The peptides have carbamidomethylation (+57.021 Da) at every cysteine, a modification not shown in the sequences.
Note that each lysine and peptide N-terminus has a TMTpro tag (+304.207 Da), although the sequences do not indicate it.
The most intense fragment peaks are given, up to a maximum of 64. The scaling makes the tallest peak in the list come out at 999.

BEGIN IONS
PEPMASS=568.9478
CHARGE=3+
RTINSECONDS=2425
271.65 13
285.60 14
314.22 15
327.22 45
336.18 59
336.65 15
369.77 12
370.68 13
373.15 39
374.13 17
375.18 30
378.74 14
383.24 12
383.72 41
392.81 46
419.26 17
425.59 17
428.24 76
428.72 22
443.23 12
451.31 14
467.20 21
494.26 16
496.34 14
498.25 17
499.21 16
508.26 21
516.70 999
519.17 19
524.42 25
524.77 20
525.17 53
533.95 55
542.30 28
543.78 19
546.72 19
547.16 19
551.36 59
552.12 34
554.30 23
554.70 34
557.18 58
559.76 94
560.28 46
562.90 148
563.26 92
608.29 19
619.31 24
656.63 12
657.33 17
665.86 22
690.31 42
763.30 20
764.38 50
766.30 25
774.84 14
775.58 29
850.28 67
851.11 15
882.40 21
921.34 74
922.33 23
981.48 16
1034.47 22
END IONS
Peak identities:
y3+ 375.18
y5+ 619.31
y6+ 690.31
y7+ 850.28
y8+ 921.34
y9+ 1034.47
b5++ 392.81
b6++ 428.24
b7++ 508.26
a3+ 542.30
parent-H2O+++ 562.90
y7+ M+1 851.11
y8+ M+1 922.33
Peptide: AGHTLACAEDAER
How sure: 99%
Error: -0.4 ppm; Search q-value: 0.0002; Protein: Phospholipid/glycerol acyltransferase (KY5_4534, A0A291QD54); Precursor neutral mass: 1703.822 Da; Order taken from the database: A1-T4, E9-D10, A11-R13

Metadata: Material from Streptomyces formicae was analysed. Sample details: material: whole-cell biomass; medium: SFM agar; time: 5 days growth. The proteins underwent trypsin digestion. The measurements used Orbitrap Eclipse as the mass spectrometer and CID for fragmentation. MS2 resolution: low (0.5 m/z tolerance).